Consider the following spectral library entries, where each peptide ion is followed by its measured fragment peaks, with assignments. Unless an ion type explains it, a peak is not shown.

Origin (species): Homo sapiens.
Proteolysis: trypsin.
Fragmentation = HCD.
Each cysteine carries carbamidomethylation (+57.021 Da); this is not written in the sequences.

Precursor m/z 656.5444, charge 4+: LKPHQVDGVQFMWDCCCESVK
242.186,171 = b(2)
333.213,281 = y(3)
462.249,134 = y(4)
487.775,320 = b(9)++
551.805,999 = b(10)++
613.721,156 = y(9)-NH3++
622.288,329 = y(5)
625.339,788 = b(11)++
690.853,303 = b(12)++
782.312,423 = y(6)
942.344,669 = y(7)
974.543,201 = b(9)
1057.375,942 = y(8)
1102.594,222 = b(10)
1243.453,722 = y(9)
Probability correct: 0.99

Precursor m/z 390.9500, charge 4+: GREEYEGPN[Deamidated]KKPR
102.055,310 = imm. E
127.086,102 = GP-CO internal
136.075,999 = imm. Y
155.081,60 = GP internal
175.119,90 = y(1)
197.103,74 = b(2)-NH3
213.087,48 = PN[Deamidated] internal
214.129,96 = b(2)
227.603,30 = b(4)-H2O++
256.171,63 = y(4)-NH3++
264.684,155 = y(4)++
266.492,35 = y(7)+++
270.107,77 = GPN[Deamidated] internal
272.171,312 = y(2)
315.177,83 = a(3)
322.195,43 = y(5)++
343.171,144 = b(3)
370.723,271 = y(6)++
399.234,839 = y(7)++
400.267,202 = y(3)
444.218,176 = a(4)
454.207,65 = b(4)-H2O
454.750,487 = y(8)-H2O++
463.755,266 = y(8)++
472.213,744 = b(4)
528.361,226 = y(4)
545.288,81 = y(9)++
607.285,75 = a(5)
617.263,62 = b(5)-H2O
635.275,206 = b(5)
643.389,170 = y(5)
740.438,29 = y(6)
797.463,49 = y(7)
Probability correct: 0.99

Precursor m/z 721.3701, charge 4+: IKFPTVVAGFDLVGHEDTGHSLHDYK
242.186,714 = b(2)
280.166,383 = PTV-H2O internal
298.176,422 = PTV internal
310.175,921 = y(2)
371.242,163 = b(3)-H2O
389.254,999 = b(3)
425.202,154 = y(3)
562.263,213 = y(4)
748.335,514 = y(13)++
797.864,338 = y(14)++
854.416,194 = y(15)++
858.421,177 = b(24)+++
881.104,331 = y(24)+++
881.426,223 = y(7)-H2O
911.915,191 = y(16)++
956.471,170 = y(8)
1013.969,740 = y(18)++
1049.481,846 = y(19)++
1057.495,150 = y(9)
1090.522,184 = y(20)-NH3++
1099.024,413 = y(20)++
1099.521,724 = y(20)++ isotope
1148.551,484 = y(21)++
1199.077,162 = y(22)++
Probability correct: 0.99

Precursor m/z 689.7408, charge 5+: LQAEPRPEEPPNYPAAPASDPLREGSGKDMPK
136.075,718 = imm. Y
141.102,177 = PA-CO internal
169.096,301 = PA internal
212.102,47 = PN internal
225.122,93 = b(2)-NH3
240.133,231 = PAA internal
242.149,352 = b(2)
244.165,177 = y(2)
309.154,165 = PPN internal
313.185,92 = b(3)
371.155,94 = PASD internal
375.205,133 = y(3)
442.231,71 = b(4)
472.217,58 = y(4)-H2O
525.762,56 = b(9)++
562.279,350 = y(16)+++
574.290,97 = b(10)++
585.959,69 = y(17)+++
609.292,58 = PRPEE internal
622.813,50 = b(11)++
641.987,225 = y(19)+++
642.321,302 = y(19)+++ isotope
657.843,319 = y(12)++
671.324,60 = b(12)-NH3++
679.835,333 = b(12)++
752.856,47 = b(13)-NH3++
753.355,50 = b(13)-NH3++ isotope
758.871,112 = y(14)++
761.366,317 = b(13)++
794.390,132 = y(15)++
833.909,52 = y(16)-H2O++
842.916,999 = y(16)++
845.405,51 = b(15)++
878.433,198 = y(17)++
913.954,211 = y(18)++
962.479,420 = y(19)++
1050.516,271 = b(9)
1314.669,75 = y(12)
1358.661,59 = b(12)
Probability correct: 0.99

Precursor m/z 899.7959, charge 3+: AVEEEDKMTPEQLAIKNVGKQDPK
129.102,239 = y(1)-H2O
143.117,180 = a(2)
147.112,77 = y(1)
171.113,119 = b(2)
226.154,107 = y(2)-H2O
244.164,999 = y(2)
259.092,35 = EE internal
300.154,29 = b(3)
355.161,71 = PEQ internal
429.198,69 = b(4)
558.231,25 = b(5)
672.362,86 = y(6)
673.266,63 = b(6)
786.366,30 = b(14)++
832.968,79 = y(15)++
843.088,61 = y(22)+++
883.487,93 = y(16)++
885.473,142 = y(8)
893.787,65 = parent-H2O+++
932.412,44 = b(8)
949.003,87 = y(17)++
1013.571,214 = y(9)
1033.442,101 = b(9)
1070.570,34 = y(19)++
1071.068,68 = y(19)++ isotope
1126.643,31 = y(10)
1135.104,32 = y(20)++
1219.105,62 = b(22)-NH3++
1227.618,432 = b(22)++
Probability correct: 0.99